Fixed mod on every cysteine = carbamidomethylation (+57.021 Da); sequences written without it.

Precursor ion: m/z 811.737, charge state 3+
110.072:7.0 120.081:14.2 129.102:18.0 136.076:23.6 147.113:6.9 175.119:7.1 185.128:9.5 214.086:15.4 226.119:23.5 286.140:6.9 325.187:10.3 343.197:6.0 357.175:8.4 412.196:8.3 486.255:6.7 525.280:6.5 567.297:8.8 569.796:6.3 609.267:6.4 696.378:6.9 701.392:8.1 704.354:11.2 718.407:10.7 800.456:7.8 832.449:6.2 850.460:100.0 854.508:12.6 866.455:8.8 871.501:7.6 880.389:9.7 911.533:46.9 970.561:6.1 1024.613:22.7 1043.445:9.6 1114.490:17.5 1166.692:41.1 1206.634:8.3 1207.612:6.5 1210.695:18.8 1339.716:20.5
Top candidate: FM(ox)TNVN(deam)GVYAIGDAIPGPMLAHK
Reliability: 80%
Alternative assignments: nothing close
Fragment assignments: 110.072 is imm(H) | 120.081 is imm(F) | 129.102 is y1-H2O | 136.076 is imm(Y) | 147.113 is y1 | 286.140 is int. IGD | 357.175 is int. AIGD | 567.297 is int. PGPMLA | 609.267 is b5 | 696.378 is y6 | 850.460 is y8 | 880.389 is b8 | 1043.445 is b9 | 1114.490 is b10 | 1206.634 is y12

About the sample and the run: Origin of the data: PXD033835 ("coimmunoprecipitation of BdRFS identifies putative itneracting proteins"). Sample source (organism): Brachypodium distachyon. Peptides were generated by digestion with trypsin. Recorded on Q Exactive HF. The peak lists were processed by MaxQuant, which moves fragments of known charge to their 1+ m/z.